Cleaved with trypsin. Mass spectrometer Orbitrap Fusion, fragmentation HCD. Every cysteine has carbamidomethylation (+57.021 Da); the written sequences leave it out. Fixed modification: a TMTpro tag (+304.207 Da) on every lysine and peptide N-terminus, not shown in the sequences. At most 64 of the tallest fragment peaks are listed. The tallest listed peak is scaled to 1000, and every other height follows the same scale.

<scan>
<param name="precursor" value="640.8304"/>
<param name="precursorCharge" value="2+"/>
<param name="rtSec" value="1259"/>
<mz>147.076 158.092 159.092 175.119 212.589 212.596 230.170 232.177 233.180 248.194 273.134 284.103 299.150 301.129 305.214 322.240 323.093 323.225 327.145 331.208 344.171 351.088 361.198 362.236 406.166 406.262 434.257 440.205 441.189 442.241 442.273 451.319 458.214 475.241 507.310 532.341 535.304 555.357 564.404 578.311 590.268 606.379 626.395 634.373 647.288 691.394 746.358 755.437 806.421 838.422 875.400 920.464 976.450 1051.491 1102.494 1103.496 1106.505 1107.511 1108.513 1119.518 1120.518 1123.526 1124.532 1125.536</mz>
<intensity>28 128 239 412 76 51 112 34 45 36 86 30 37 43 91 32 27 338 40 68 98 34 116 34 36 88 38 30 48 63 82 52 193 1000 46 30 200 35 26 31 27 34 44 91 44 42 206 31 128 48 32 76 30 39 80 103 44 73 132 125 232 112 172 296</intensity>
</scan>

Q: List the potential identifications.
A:
1. TEVGDNWR: 99%

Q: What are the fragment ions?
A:
ion	m/z
y3	475.241
y1	175.119
imm W	159.092
y6	746.358
b2	535.304
y3-NH3	458.214
y1-NH3	158.092
b5	806.421
y2	361.198
y2-NH3	344.171
b3	634.373
whole tag	305.214
b1	406.262
internal-NW-CO	273.134
b6	920.464
a2	507.310
y5	647.288
internal-NW	301.129
b4	691.394
a3	606.379
y7	875.400
y4	590.268

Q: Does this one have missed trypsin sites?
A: Zero.

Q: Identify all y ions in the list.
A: y1, y2, y3, y4, y5, y6 and y7.